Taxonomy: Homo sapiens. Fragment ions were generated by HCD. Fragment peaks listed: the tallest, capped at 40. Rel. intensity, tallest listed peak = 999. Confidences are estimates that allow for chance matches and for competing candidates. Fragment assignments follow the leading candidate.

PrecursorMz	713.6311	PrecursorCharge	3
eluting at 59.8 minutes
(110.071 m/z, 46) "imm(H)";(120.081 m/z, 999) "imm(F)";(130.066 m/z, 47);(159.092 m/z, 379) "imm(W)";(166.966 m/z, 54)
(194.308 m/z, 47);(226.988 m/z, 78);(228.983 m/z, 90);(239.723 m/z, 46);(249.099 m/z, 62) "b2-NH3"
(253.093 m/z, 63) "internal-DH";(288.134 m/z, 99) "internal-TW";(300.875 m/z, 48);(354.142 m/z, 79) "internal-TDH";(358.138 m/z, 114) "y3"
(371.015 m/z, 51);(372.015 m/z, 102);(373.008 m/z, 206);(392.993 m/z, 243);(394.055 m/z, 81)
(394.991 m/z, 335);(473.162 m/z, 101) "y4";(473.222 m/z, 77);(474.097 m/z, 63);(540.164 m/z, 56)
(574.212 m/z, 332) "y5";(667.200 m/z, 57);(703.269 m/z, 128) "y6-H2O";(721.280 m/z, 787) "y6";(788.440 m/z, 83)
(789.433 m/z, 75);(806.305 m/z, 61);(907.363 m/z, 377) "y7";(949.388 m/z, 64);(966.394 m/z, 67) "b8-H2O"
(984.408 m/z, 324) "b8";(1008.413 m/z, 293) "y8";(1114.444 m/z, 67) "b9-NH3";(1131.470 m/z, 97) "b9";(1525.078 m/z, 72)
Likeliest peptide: QHEEPESFFTWFTDHSD
Assignment confidence: 90%
Modified residues: none
Matched intensity: 68%
Backbone bonds with an ion: 7 of 16
Residues whose order the peaks leave open: Q1-F8, H15-D17